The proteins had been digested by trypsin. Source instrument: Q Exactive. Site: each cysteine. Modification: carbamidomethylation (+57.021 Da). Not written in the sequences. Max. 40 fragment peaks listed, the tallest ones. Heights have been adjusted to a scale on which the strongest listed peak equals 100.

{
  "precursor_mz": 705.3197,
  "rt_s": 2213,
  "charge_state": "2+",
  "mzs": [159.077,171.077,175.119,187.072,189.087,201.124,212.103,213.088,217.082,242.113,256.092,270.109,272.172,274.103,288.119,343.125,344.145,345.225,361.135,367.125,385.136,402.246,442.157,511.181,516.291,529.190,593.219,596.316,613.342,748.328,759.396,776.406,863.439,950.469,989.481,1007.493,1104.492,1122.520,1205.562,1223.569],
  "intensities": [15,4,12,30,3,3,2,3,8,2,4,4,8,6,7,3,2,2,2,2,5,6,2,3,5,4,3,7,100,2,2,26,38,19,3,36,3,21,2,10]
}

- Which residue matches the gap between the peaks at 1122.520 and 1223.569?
  Subtraction gives 101.049, which matches the residue mass of threonine (T) (101.048).

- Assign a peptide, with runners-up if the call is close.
  GETDGSSYPNGGLR
Confidence in the match: 99%
Alternatives: none in contention

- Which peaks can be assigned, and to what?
  159.077 a2+
175.119 y1+
187.072 b2+
189.087 internal TD-CO
212.103 internal PN
217.082 internal TD
256.092 internal TDG-H2O
270.109 b3-H2O+
274.103 internal TDG
288.119 b3+
345.225 y3+
361.135 internal TDGS
385.136 b4-H2O+
402.246 y4+
442.157 b5-H2O+
516.291 y5+
529.190 b6-H2O+
596.316 y6-NH3+
613.342 y6+
776.406 y7+
863.439 y8+
950.469 y9+
989.481 y10-H2O+
1007.493 y10+
1122.520 y11+
1205.562 y12-H2O+
1223.569 y12+

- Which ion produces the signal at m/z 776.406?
  m/z 776.406 = y7+; the last 7 residues (YPNGGLR), charge 1+.

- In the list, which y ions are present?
  y1, y3, y4, y5, y6, y7, y8, y9, y10, y11 and y12.

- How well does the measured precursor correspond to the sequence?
  With a calculated m/z of 705.3182, the error comes to +2.1 ppm.